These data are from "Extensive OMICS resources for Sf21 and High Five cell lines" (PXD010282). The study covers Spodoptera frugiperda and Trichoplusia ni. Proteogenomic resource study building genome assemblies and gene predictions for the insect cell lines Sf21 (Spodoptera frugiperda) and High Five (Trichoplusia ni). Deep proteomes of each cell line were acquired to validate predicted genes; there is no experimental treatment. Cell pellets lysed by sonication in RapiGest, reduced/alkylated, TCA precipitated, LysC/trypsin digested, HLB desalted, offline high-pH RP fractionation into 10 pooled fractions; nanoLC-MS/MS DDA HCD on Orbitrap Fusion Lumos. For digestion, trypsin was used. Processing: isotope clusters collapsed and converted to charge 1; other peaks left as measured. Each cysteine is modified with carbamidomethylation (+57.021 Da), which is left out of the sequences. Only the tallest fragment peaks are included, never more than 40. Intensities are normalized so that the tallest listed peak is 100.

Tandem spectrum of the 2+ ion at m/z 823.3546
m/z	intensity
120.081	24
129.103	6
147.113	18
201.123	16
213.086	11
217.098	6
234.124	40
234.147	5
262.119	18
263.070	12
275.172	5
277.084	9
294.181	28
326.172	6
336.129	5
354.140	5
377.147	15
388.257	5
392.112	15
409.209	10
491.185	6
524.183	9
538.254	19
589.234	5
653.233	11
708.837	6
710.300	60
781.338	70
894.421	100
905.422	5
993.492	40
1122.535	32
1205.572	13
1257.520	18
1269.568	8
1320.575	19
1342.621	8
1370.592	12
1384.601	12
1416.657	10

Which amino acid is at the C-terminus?
Lysine, K.

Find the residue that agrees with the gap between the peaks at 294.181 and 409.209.
The spacing of 115.028 matches aspartate (D), whose residue mass is 115.027.

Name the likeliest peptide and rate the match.
NFDM(ox)EVLAGDEDFK (confidence 99%)

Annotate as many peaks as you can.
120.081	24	imm F
129.103	6	y1-H2O
147.113	18	y1
201.123	16	?
213.086	11	?
217.098	6	?
234.124	40	a2
234.147	5	?
262.119	18	b2
263.070	12	internal-DM(ox)
275.172	5	?
277.084	9	internal-M(ox)E
294.181	28	y2
326.172	6	?
336.129	5	?
354.140	5	?
377.147	15	b3
388.257	5	?
392.112	15	internal-DM(ox)E
409.209	10	y3
491.185	6	internal-DM(ox)EV
524.183	9	b4
538.254	19	y4
589.234	5	?
653.233	11	?
708.837	6	?
710.300	60	y6
781.338	70	y7
894.421	100	y8
905.422	5	?
993.492	40	y9
1122.535	32	y10
1205.572	13	y11-CH4SO
1257.520	18	?
1269.568	8	y11
1320.575	19	?
1342.621	8	?
1370.592	12	?
1384.601	12	y12
1416.657	10	?

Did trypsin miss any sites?
Missed cleavages: none.

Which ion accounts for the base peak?
The ion observed at m/z 894.421 is y8. It represents the last 8 residues (LAGDEDFK), charge 1+.

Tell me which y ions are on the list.
y1, y2, y3, y4, y6, y7, y8, y9, y10, y11 and y12.

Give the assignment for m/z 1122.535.
That's y10 at m/z 1122.535, in other words the last 10 residues (EVLAGDEDFK), charge 1+.